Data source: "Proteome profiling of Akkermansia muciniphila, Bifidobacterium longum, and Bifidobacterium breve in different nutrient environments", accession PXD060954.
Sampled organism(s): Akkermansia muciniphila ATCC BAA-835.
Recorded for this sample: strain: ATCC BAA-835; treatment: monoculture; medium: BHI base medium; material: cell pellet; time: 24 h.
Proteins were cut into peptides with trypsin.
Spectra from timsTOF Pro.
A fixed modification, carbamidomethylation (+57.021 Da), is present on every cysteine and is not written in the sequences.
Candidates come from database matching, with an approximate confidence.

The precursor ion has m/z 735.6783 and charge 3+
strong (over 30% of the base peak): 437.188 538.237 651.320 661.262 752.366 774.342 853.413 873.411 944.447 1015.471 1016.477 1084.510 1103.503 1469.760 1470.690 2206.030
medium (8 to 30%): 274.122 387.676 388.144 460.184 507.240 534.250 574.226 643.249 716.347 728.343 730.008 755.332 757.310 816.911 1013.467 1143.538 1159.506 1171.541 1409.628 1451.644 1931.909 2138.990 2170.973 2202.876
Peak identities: [(437.188, "y4"), (538.237, "y5 +T"), (651.320, "y6 +L"), (752.366, "y7 +T"), (853.413, "y8 +T"), (1016.477, "y9 +Y"), (1103.503, "y10 +S"), (716.347, "y14²⁺"), (1931.909, "y19"), (274.122, "b2 +LC"), (460.184, "b4 +DA"), (574.226, "b5 +N"), (661.262, "b6 +S"), (774.342, "b7 +I"), (873.411, "b8 +V"), (944.447, "b9 +A"), (643.249, "b6-H2O"), (757.310, "b7-NH3"), (1013.467, "b10-H2O"), (1084.510, "b11-H2O"), (1171.541, "b12-H2O"), (730.008, "parent-NH3³⁺"), (388.144, "internal DANS")]
Ranking: {"LCDANSIVASASYTTLTSGHH": "secure"}
PTMs: only the fixed ones
Calculated mass: 2204.0168 Da
Intensity explained: 62%
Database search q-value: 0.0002
Observed mass: 2204.013 Da
Peptide ends: one end was not made by the enzyme